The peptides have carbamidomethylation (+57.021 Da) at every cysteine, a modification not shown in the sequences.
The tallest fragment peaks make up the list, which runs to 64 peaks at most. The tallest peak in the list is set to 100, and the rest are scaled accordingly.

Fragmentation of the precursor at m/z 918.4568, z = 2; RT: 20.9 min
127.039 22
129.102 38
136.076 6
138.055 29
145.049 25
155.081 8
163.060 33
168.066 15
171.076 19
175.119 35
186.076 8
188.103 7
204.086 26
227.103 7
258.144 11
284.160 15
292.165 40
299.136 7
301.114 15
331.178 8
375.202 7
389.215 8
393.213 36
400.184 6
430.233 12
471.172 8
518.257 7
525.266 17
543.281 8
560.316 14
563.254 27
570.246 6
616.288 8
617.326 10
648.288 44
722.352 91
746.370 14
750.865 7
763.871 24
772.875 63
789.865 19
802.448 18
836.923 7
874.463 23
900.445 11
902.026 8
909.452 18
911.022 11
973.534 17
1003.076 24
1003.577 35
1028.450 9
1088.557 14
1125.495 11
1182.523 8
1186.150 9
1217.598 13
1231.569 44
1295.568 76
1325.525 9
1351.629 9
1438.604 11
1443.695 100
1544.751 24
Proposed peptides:
  YKTPEEDVKEVEVDR (very high, 99%)
PTMs: none
Precursor error: +2.3 ppm
Matched intensity: 44%
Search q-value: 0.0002
Precursor neutral mass: 1834.899 Da
Order not fixed by the main ion series: P4-E5, V13-D14
Marked peaks:
136.076 immonium Y
175.119 y1
227.103 int(PE)
258.144 int(KE)
292.165 b2
375.202 b3-H2O
389.215 y3
393.213 b3
471.172 int(PEED)
518.257 y4
617.326 y5
722.352 y12++
746.370 y6
763.871 y13-H2O++
772.875 y13++
836.923 y14++
874.463 y7
909.452 precursor-H2O++
973.534 y8
1088.557 y9
1217.598 y10
1443.695 y12
1544.751 y13

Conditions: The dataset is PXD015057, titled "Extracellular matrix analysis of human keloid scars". The origin of the sample is Homo sapiens. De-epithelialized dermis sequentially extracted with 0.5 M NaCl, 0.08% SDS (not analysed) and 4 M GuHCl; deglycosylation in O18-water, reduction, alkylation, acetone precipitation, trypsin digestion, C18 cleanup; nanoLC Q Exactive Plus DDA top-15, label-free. The sample: material: dermis (de-epithelialized skin); extract: 0.5 M sodium chloride (loosely bound ECM fraction). The protease used was trypsin.